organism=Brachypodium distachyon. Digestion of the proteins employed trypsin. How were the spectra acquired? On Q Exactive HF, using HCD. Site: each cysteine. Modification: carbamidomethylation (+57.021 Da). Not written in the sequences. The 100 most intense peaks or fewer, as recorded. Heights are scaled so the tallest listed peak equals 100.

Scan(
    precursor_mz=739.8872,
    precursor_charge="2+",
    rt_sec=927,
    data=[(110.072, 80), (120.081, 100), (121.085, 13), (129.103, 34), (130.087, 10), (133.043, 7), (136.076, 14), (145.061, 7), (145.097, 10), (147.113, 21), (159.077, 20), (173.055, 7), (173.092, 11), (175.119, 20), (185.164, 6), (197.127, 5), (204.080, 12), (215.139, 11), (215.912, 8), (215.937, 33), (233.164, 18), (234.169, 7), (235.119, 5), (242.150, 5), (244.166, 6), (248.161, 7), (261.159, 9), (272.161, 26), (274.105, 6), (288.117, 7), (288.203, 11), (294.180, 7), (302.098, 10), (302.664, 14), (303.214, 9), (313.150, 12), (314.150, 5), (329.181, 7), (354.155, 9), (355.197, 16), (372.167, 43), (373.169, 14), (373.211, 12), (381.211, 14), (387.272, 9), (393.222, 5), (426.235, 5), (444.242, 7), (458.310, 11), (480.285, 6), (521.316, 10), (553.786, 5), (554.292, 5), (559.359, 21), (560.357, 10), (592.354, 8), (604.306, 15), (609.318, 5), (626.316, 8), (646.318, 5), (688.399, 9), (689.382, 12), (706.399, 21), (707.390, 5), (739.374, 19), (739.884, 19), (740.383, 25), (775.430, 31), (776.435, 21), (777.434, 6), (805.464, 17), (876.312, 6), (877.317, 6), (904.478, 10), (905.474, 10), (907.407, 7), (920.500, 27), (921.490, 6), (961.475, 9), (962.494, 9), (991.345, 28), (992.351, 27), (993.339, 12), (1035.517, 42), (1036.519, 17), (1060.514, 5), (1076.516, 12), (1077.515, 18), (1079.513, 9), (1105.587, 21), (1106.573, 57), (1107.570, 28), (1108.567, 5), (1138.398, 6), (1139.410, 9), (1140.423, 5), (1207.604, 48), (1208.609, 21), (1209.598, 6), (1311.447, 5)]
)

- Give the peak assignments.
  y1+ = 147.11, y2+ = 303.21, y4+ = 521.32, y5+ = 592.35, y6+ = 706.40, y7+ = 805.46, y8+ = 920.50, y9+ = 1035.52, y10+ = 1106.57, y10++ = 553.79, y11+ = 1207.60, y11++ = 604.31, b2+ = 159.08, b3+ = 272.16, b4+ = 373.21, b5+ = 444.24, y1-H2O+ = 129.10, y1-NH3+ = 130.09, y6-NH3+ = 689.38, b4-H2O+ = 355.20, b5-H2O+ = 426.24, a3+ = 244.17, precursor++ = 739.88, TAD internal = 288.12, ADD internal = 302.10, Imm-F = 120.08, Imm-F 13C = 121.09, y10++ 13C = 554.29, precursor++ 13C = 740.38, y9+ 13C = 1036.52, y10+ 13C = 1107.57, y10+ 13C2 = 1108.57, y11+ 13C = 1208.61

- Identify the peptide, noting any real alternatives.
  1. TGITADDVNAAFRK (prob. 0.99)

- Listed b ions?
  b2, b3, b4 and b5.